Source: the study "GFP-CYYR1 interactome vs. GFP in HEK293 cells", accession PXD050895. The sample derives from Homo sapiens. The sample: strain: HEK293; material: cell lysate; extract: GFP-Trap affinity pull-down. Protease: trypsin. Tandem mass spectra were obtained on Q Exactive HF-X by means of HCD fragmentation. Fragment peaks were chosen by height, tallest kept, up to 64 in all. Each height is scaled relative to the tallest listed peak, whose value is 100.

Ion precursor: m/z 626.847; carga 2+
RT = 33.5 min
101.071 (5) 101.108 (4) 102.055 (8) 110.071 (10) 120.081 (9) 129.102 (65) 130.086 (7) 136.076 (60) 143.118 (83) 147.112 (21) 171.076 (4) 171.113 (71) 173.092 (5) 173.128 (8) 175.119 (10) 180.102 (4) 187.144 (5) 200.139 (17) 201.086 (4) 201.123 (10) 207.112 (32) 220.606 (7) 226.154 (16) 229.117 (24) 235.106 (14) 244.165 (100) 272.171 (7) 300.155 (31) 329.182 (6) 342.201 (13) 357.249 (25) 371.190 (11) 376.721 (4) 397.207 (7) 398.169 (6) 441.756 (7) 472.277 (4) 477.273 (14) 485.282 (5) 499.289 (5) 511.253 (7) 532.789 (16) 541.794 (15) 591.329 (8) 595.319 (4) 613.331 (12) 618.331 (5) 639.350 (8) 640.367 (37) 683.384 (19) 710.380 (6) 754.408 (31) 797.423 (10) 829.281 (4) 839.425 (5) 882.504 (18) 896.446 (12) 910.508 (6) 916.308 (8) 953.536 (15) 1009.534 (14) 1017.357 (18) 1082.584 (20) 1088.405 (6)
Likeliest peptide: AVEAKNPADLPK
ID confidence: high, 99%
Modifications: none | Formula: C55H93N15O18 | Calculated mass: 1251.6823 Da | Matched intensity: 73% | Bonds covered: 11 of 11 | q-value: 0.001 | Source protein: Elongation factor 2 (EEF2, P13639) | Residues: 508-519 | Neutral mass: 1251.679 Da | Cleavage: one end was not made by the enzyme
What each peak is: imm. K (101.108) | imm. E (102.055) | y(1)-H2O (129.102) | y(1)-NH3 (130.086) | a(2) (143.118) | y(1) (147.112) | b(2) (171.113) | internal-EA-CO (173.092) | internal-AK (200.139) | internal-EA (201.086) | internal-VE-CO (201.123) | y(2)-H2O (226.154) | internal-VE (229.117) | y(2) (244.165) | b(3) (300.155) | internal-EAK (329.182) | y(3) (357.249) | b(4) (371.190) | internal-PADL (397.207) | internal-NPAD (398.169) | y(8)²⁺ (441.756) | y(4) (472.277) | y(9)²⁺ (477.273) | b(5) (499.289) | y(10)-H2O²⁺ (532.789) | y(10)²⁺ (541.794) | y(11)²⁺ (591.329) | b(6)-H2O (595.319) | b(6) (613.331) | prec-NH3²⁺ (618.331) | y(6) (640.367) | b(7) (710.380) | y(7) (754.408) | y(8) (882.504) | b(9) (896.446) | y(9) (953.536) | b(10) (1009.534) | y(10) (1082.584)